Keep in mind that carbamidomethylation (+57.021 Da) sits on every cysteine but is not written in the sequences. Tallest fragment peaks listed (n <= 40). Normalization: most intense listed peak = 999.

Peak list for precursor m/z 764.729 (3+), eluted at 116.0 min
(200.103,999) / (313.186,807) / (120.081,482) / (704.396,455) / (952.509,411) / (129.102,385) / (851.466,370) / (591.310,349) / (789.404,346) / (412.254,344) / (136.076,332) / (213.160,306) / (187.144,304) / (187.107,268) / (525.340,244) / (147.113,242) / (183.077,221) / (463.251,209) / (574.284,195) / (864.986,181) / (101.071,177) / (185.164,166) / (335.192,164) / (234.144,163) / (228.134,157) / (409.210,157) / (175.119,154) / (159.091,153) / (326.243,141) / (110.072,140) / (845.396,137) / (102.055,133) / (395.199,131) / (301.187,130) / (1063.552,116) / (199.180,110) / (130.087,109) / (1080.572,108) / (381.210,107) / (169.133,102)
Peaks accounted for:
immonium Q	101.07
immonium E	102.06
immonium F	120.08
y1-H2O	129.10
y1-NH3	130.09
y1	147.11
b2-NH3	183.08
internal LV-CO	185.16
b2	200.10
internal LV	213.16
internal IN	228.13
y2	234.14
b3	313.19
internal LVI	326.24
y3	335.19
b4	412.25
y4	463.25
b5	525.34
y5-NH3	574.28
y5	591.31
y6	704.40
y7	851.47
y8	952.51
y9-NH3	1063.55
y9	1080.57
Peptide candidates:
* AQLVIINSDEEQTFLQQTSK 99%
Modified residues: none
Elemental formula: C99H162N26O36
Bonds covered: 13 of 19
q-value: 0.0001
Protein match: CD209 antigen-like protein B (Cd209b, Q8CJ91)
Species: Mus musculus
Observed mass: 2291.165 Da

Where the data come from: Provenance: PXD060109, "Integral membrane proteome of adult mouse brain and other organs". Biological source: Mus musculus. The sample: genotype: wild type; material: skeletal muscle; extract: integral membrane fraction (carbonate-extracted); time: adult. Enzyme: trypsin.